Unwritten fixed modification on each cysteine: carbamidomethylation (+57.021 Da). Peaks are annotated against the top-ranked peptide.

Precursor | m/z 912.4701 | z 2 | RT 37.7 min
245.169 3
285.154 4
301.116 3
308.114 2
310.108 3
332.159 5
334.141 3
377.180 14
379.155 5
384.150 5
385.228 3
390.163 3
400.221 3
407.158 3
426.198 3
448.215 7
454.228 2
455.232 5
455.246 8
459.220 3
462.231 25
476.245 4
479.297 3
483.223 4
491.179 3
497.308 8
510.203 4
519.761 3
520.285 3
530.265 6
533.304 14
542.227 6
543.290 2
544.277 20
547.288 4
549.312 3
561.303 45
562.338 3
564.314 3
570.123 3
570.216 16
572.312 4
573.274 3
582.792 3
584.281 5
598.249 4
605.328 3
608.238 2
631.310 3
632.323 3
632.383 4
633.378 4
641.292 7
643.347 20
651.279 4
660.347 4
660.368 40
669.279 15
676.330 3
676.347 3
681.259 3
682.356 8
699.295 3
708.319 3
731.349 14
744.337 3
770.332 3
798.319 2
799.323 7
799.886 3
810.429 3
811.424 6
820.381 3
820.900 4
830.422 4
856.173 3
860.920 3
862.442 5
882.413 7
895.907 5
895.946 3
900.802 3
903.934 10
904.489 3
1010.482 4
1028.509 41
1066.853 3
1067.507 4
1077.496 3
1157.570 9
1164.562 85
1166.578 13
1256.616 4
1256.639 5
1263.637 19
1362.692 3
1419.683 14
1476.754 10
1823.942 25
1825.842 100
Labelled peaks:
m/z 682.356: y5
m/z 810.429: y7 +AG
m/z 1067.507: y9 +EQ
m/z 1164.562: y10 +P
m/z 582.792: y10^2+
m/z 1263.637: y11 +V
m/z 632.323: y11^2+
m/z 1362.692: y12 +V
m/z 1476.754: y13 +N
m/z 462.231: b4
m/z 561.303: b5 +V
m/z 660.368: b6 +V
m/z 543.290: b5-H2O
m/z 544.277: b5-NH3
m/z 643.347: b6-NH3
m/z 1823.942: parent
m/z 377.180: YNV internal
m/z 426.198: PEQA internal
m/z 454.228: VPEQ internal
m/z 483.223: PEQAG internal
Likeliest peptide: ALYNVVPEQAGPYFQK
ID confidence: very likely
Matched intensity: 39%; Bond coverage: 7 of 15; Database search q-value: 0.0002; From protein: Cytochrome c oxidase assembly protein CtaG (ctaG, A0A0H3CBS6); Protein positions: 122-137; Organism: Caulobacter vibrioides

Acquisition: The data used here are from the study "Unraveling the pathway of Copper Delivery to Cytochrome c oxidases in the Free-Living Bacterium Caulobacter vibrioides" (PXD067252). Organism: Caulobacter vibrioides NA1000. Experimental condition: strain: NA1000; material: whole cells. The enzyme used for digestion was trypsin. Mass spectrometer used: timsTOF Pro.